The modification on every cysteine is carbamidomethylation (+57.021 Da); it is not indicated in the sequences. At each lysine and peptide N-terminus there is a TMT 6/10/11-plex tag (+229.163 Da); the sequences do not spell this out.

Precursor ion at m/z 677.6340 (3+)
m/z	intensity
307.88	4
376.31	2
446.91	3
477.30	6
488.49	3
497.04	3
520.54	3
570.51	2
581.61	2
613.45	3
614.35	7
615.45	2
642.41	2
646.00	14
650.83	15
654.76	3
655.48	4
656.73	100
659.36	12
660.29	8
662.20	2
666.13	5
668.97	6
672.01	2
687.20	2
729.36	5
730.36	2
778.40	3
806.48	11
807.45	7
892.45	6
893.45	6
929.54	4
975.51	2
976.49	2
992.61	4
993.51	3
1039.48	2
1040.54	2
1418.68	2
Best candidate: AENDFWM[+15.9949]YDHSTNR
Confidence: 99%
PTMs: oxidation on M7 | Error: +0.5 ppm | Measured neutral mass: 2029.880 Da
Peak assignments: [(477.30, "y4"), (614.35, "y5"), (307.88, "y5 2+"), (729.36, "y6"), (892.45, "y7"), (446.91, "y7 2+"), (1039.48, "y8"), (520.54, "y8 2+"), (613.45, "y9 2+"), (659.36, "b4"), (806.48, "b5"), (992.61, "b6"), (570.51, "b7 2+"), (642.41, "b4-NH3"), (975.51, "b6-NH3"), (615.45, "y5 iso1"), (730.36, "y6 iso1"), (807.45, "b5 iso1")]

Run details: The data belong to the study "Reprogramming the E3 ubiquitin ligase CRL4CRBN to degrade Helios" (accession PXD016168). Origin (species): Homo sapiens. Conditions of this sample: run type: fraction series; strain: Jurkat; material: cells; health: T-cell acute lymphoblastic leukemia cell line; time: 4 hours; tmt channels: vehicle (DMSO) x3, ALV1 1 µM, ALV2 1 µM; fraction: 15. The protein sample was treated with trypsin for digestion. The mass spectrometer used was Orbitrap Fusion Lumos, with CID as the fragmentation method. Fragment m/z values are accurate only to about 0.5.